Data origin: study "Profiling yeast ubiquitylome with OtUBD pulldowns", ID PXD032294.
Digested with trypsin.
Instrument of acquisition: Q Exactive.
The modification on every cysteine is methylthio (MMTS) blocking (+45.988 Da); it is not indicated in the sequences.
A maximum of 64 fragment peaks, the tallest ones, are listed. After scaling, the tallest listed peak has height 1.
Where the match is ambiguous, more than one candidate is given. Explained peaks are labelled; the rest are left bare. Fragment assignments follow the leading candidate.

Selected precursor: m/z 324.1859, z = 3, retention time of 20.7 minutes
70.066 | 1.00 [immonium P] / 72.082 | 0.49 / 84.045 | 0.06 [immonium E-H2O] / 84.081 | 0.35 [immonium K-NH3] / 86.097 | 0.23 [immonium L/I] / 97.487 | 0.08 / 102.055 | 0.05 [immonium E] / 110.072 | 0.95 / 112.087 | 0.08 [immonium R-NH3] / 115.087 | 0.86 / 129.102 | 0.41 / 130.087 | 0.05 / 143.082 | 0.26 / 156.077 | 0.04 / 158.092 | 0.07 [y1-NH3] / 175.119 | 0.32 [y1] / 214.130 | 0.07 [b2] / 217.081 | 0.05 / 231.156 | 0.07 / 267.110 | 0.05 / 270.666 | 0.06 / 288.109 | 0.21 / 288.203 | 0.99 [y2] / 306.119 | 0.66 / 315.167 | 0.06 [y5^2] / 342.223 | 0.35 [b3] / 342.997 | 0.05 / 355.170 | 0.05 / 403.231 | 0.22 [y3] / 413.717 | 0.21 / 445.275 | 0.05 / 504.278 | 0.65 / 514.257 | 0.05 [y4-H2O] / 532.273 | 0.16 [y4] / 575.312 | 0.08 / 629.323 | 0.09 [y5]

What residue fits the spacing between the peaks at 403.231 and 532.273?
Difference 129.042, in line with glutamate (E) (residue mass 129.043).

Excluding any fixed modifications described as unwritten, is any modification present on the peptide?
Modifications to report: none.

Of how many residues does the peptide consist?
8 residues in total.

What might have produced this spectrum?
RGKPEDLR
Conf.: 99%

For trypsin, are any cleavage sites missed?
1, on the C-terminal side of R1.

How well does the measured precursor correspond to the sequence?
The error is +0.3 ppm relative to the theoretical m/z of 324.1858.